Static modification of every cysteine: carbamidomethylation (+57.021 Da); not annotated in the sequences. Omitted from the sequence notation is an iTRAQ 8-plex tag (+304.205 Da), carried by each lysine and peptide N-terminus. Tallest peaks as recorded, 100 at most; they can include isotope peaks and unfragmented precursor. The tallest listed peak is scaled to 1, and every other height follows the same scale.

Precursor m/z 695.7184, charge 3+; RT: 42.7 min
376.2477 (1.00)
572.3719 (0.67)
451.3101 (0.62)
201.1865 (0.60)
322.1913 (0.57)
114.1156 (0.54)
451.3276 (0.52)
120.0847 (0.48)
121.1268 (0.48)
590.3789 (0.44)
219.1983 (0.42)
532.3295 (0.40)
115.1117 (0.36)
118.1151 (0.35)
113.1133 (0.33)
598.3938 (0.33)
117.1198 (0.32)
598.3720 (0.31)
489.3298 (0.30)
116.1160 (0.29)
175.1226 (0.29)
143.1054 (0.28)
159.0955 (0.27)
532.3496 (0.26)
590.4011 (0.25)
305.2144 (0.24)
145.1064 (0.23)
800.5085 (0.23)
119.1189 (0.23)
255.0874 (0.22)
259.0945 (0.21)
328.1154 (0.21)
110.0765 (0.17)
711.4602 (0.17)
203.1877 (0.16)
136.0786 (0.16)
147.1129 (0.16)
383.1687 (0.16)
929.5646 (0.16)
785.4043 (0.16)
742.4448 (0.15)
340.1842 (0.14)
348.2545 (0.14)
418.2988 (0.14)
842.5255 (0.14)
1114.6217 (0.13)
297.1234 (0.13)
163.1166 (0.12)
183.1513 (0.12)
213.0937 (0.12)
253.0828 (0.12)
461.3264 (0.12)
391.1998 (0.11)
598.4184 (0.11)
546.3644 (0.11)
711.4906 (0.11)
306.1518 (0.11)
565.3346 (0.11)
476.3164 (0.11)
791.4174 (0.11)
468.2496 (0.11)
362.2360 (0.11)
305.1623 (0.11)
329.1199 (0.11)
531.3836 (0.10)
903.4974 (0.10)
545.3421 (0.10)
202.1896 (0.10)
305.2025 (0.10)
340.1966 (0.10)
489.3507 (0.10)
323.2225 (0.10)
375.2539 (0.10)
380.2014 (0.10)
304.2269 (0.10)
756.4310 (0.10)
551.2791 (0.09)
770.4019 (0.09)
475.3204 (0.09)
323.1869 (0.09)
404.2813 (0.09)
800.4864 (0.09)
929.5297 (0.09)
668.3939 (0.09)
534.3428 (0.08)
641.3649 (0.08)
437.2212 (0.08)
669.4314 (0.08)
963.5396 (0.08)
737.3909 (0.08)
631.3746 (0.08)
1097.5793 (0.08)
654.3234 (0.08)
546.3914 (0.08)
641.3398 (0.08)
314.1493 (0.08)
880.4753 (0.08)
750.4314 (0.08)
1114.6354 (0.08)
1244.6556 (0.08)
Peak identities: 451.3101: y1 +K, 598.3938: y2 +F, 711.4602: y3 +L, 842.5255: y4 +M, 376.2477: b1 +A, 489.3298: b2 +L, 590.3789: b3 +T, 800.5085: b5 +PL, 929.5646: b6 +E, 1114.6354: b8 +QG, 572.3719: b3-18, 669.4314: b4-18, 348.2545: a1, 340.1842: internal-PLE, 113.1133: tag reporter, 114.1156: tag reporter, 115.1117: tag reporter, 116.1160: tag reporter, 117.1198: tag reporter, 118.1151: tag reporter, 119.1189: tag reporter
Sequence: ALTPLEQGEMLFK - high, 99%
Modifications: only the fixed ones; Explained intensity: 35%; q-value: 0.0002; Measured neutral mass: 2084.133 Da; Stretches of unproven order: P4-L5, Q7-G8

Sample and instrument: The biological material was derived from Arachis hypogaea. Recorded for this sample: run type: fraction series; material: shell; extract: high-pH reversed-phase peptide fraction; itraq channels: mixed treatment conditions. Cleavage enzyme: trypsin. MS/MS acquired on TripleTOF 5600.